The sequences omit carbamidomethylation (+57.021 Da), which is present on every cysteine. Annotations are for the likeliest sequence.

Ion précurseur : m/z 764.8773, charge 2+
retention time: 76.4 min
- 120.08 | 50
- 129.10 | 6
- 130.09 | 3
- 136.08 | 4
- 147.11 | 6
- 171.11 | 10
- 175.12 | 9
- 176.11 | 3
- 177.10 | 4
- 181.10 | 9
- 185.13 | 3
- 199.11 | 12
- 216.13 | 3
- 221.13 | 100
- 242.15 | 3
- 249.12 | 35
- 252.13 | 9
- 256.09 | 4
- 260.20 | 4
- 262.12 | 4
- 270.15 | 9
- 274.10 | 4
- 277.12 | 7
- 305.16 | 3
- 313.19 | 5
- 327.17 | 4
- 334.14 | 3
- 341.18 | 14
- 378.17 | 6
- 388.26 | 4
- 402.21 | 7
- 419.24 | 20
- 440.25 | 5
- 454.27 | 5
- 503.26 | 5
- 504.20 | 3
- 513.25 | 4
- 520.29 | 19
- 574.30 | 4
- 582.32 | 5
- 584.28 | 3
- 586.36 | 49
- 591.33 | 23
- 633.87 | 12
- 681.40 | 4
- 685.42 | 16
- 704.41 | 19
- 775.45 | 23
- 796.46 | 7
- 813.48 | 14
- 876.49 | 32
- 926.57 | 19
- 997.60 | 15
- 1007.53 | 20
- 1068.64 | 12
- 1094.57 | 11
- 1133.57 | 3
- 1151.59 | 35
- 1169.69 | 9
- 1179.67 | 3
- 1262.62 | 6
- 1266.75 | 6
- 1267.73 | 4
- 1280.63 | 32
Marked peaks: {"175.12": "y1", "419.24": "y3", "520.29": "y4", "591.33": "y5", "704.41": "y6", "775.45": "y7", "876.49": "y8", "1007.53": "y9", "1094.57": "y10", "1151.59": "y11", "1280.63": "y12", "249.12": "b2", "378.17": "b3", "305.16": "y2-NH3", "402.21": "y3-NH3", "503.26": "y4-NH3", "574.30": "y5-NH3", "1133.57": "y11-H2O", "1262.62": "y12-H2O", "504.20": "b5-H2O", "221.13": "a2", "171.11": "internal TP-CO", "181.10": "internal TP-H2O", "185.13": "internal AL", "199.11": "internal TP", "252.13": "internal ATP-H2O", "256.09": "internal EGS-H2O", "270.15": "internal ATP", "274.10": "internal EGS", "277.12": "internal FE", "334.14": "internal FEG", "120.08": "Imm-F"}
Best match: TFEGSMTALATPFR
Est. probability: 99%
Modifications: none; Elemental formula: C68H105N17O21S; Monoisotopic mass: 1527.7392 Da; Precursor mass error: +0.6 ppm; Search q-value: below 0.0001; Organism: Myxococcus xanthus; Measured neutral mass: 1527.740 Da
Further peaks fit a co-eluting peptide: GGFPTAALQVPTGALK (2+), giving y1 147.11, y2 260.20, b3 262.12, y4 388.26, y6 586.36, y7 685.42, y8 813.48, y9 926.57, y10 997.60, y11 1068.64, y12 1169.69, y13 1266.75

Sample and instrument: The sample originates from Myxococcus xanthus DK 1622. Sample conditions: strain: DK1622 derivative. Digestion of the proteins employed trypsin. The data come from Q Exactive.